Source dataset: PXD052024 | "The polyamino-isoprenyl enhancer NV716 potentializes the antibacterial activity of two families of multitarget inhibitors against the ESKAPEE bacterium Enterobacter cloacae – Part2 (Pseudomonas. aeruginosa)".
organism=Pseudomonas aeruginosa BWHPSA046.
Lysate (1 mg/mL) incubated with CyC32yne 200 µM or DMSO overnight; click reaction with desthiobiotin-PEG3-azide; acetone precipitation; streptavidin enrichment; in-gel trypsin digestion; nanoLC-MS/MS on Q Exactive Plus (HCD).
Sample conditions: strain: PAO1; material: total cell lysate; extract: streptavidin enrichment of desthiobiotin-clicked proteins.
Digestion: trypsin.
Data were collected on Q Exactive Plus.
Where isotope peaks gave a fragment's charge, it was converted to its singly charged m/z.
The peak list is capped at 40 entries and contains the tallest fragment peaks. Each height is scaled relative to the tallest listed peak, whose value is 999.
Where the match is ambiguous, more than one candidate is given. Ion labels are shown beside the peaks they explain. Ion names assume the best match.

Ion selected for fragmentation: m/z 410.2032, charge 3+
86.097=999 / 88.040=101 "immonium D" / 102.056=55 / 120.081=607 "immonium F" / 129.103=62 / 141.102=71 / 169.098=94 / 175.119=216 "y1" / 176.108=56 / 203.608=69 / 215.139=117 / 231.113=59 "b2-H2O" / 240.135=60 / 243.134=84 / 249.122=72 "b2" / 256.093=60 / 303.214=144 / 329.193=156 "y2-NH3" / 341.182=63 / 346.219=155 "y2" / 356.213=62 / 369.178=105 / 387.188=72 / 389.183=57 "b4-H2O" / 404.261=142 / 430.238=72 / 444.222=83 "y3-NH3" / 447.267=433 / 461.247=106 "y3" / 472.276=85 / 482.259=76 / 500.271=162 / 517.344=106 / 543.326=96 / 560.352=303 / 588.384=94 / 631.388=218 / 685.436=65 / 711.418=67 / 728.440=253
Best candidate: FTASVDFDK[Carbamyl]R
P(correct): 40%
Competing matches: other (prob. 60%)
Observed mass: 1227.588 Da